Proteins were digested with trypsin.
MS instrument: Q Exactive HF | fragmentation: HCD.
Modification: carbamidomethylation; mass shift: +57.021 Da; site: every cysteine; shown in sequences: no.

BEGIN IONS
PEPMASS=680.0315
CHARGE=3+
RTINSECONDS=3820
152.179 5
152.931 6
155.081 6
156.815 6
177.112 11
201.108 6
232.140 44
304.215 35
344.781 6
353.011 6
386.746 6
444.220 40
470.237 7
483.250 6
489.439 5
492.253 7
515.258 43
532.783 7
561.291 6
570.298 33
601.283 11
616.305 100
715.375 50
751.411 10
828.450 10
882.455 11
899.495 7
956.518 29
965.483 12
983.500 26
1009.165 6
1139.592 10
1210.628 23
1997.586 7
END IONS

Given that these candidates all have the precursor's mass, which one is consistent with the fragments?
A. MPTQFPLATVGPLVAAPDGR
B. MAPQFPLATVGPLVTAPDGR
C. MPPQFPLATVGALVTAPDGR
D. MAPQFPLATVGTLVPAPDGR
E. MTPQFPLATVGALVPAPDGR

C fits best.

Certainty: near certain
Peak identities: 232.14 = y2 | 444.22 = y4 | 515.26 = y5 | 616.31 = y6 | 715.38 = y7 | 828.45 = y8 | 899.50 = y9 | 956.52 = y10 | 601.28 = b5 | 882.46 = b8 | 983.50 = b9 | 1139.59 = b11 | 1210.63 = b12 | 965.48 = b9-H2O | 201.11 = a2 | 470.24 = internal PPQF